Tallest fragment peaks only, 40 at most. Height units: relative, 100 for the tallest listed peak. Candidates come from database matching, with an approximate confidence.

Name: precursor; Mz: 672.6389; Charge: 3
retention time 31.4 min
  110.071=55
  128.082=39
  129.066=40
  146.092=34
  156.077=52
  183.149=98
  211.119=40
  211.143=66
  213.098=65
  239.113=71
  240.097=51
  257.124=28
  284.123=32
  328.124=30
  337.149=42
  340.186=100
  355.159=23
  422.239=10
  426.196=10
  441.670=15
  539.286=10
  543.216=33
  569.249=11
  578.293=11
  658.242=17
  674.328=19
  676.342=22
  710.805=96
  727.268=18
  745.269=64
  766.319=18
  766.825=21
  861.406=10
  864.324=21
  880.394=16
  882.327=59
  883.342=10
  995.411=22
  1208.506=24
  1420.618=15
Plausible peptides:
1) QQPLEPGEAALHSDSQDGH | 0.99
Modifications: none | Formula: C83H126N26O33 | Calculated mass: 2014.8981 Da | Share of listed intensity explained: 83% | Taxon: Homo sapiens | Precursor neutral mass: 2014.895 Da | Residues whose order the peaks leave open: P3-E5, P6-E8, S15-Q16
Interpreted peaks:
y1: 156.077
y2: 213.098
y3: 328.124
y5: 543.216
y6: 658.242
y7: 745.269
y8: 882.327
y8²⁺: 441.670
y9: 995.411
y11²⁺: 569.249
y14: 1420.618
y14²⁺: 710.805
y17²⁺: 880.394
b2: 257.124
y7-H2O: 727.268
y8-H2O: 864.324
y15-H2O²⁺: 766.319
y15-NH3²⁺: 766.825
b2-H2O: 239.113
b2-NH3: 240.097
b3-NH3: 337.149
b5-H2O: 578.293
b8-H2O: 861.406
internal PL-CO: 183.149
internal PL: 211.143
internal EPG: 284.123
internal PLE: 340.186
internal PGEA: 355.159
internal PGEAA: 426.196
imm(H): 110.071

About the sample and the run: The biological source of the sample is Homo sapiens. The spectra were recorded with HCD fragmentation.